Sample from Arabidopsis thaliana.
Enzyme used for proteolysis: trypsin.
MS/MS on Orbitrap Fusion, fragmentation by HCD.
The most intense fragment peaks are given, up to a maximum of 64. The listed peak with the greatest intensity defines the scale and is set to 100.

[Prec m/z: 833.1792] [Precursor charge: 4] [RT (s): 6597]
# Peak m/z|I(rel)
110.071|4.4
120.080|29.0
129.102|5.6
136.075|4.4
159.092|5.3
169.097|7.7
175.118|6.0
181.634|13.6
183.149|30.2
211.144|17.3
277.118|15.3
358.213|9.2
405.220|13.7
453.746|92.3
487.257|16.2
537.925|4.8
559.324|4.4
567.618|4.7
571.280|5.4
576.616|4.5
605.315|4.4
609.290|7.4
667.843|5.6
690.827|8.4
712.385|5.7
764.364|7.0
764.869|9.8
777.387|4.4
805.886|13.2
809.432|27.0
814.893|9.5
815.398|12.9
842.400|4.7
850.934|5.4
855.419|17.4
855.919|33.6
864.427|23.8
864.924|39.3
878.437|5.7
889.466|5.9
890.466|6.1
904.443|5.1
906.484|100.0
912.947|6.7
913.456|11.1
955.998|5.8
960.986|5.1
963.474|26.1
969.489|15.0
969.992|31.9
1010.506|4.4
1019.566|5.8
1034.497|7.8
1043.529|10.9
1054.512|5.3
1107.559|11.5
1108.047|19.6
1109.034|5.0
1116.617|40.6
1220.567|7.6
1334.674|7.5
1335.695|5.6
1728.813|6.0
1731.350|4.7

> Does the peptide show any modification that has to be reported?
No modifications to list.

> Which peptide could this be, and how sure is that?
KQYIDEDHTLHFTVPIFEPLPPQYFVR
Reliability: very strong

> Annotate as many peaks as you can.
y7: 906.484
y7^2: 453.746
y9: 1116.617
b14^2 13C: 864.924
b14-17^2: 855.919
b16^2 13C: 969.992
int(PI-28): 183.149
b2-18^2: 120.080
y6: 809.432
b14^2: 864.427
b14-18^2: 855.419
int(PI): 211.144
int(PIFE): 487.257
int(FE): 277.118
b16^2: 969.489
y6^2: 405.220
b13-18^2: 805.886
b13^2 13C: 815.398
b18^2: 1107.559
b15^2 13C: 913.456
b12^2 13C: 764.869
b13^2: 814.893
int(PIF): 358.213
b11^2: 690.827
b17-17^2: 1034.497
b12^2: 764.364
b15^2: 912.947
y7-17 13C: 890.466
y1: 175.118
y7-17: 889.466
y8: 1019.566
y5: 712.385
b15-17^2: 904.443
b16-17^2: 960.986
b14^3: 576.616
Imm-H: 110.071
Imm-Y: 136.075
b6: 777.387

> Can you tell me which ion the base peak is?
The ion y7 gives the peak at m/z 906.484; it corresponds to the last 7 residues (PPQYFVR), charge 1+.